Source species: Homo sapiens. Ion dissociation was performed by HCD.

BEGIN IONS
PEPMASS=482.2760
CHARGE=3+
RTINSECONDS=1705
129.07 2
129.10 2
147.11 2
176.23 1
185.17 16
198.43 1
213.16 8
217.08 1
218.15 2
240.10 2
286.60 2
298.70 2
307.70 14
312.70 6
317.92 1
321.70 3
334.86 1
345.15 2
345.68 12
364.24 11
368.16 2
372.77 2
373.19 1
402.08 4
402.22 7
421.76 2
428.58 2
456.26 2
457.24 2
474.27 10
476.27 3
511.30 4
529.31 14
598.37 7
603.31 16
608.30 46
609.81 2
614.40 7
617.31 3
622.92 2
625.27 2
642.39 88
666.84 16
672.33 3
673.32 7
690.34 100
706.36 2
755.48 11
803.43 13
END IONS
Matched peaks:
129.10,y1-H2O
147.11,y1
217.08,int SE
218.15,y2
345.68,y6²⁺
402.22,y7²⁺
421.76,b8²⁺
456.26,y4-H2O
457.24,y4-NH3
474.27,y4
476.27,precursor-H2O³⁺
603.31,y5
672.33,y6-H2O
673.32,y6-NH3
690.34,y6
755.48,b7
803.43,y7
Proposed peptide: Q[Deamidated]VKATIISEQQAK, probability 0.65; alternatively QVKATIISEQQAK isolated at M+1, probability 0.25
Measured neutral mass: 1443.806 Da